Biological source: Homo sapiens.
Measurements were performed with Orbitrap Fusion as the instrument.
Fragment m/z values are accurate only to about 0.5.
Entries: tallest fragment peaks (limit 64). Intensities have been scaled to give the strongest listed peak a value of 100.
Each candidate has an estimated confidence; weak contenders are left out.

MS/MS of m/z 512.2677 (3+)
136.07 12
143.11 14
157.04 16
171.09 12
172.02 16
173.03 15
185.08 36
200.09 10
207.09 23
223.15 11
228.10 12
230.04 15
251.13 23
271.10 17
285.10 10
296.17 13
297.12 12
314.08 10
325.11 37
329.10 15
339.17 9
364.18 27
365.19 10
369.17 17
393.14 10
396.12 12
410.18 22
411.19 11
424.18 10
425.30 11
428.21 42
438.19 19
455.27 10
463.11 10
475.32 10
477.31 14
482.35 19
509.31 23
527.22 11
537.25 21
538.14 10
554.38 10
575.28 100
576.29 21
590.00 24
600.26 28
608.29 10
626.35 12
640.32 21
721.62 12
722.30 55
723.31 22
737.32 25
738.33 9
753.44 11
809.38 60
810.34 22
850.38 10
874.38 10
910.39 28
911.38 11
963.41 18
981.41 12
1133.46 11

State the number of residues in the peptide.
14 residues in total.

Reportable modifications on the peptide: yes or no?
Reportable modification: yes; a heavy SILAC label on R14.

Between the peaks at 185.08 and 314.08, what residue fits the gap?
The peaks are 129.00 apart, matching glutamate (E) with residue mass 129.04.

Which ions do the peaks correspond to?
y1 (185.08), y2 (314.08), y3 (428.21), y4 (575.28), y5 (722.30), y6 (809.38), y7 (910.39), y8 (981.41), b2 (157.04), b3 (271.10), b8(2+) (364.18), y2-H2O (296.17), y3-H2O (410.18), b5-NH3 (424.18), b6-NH3 (537.25), b6 or b11(2+) (554.38), b6-NH3 M+1 (538.14), y5 M+1 (723.31), y6 M+1 (810.34), y7 M+1 (911.38)

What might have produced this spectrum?
VGNLGLATSFFNER[Label:13C(6)15N(4)] (99%)

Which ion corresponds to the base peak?
The peak at m/z 575.28 is assigned to y4, which represents the last 4 residues (FNER), charge 1+.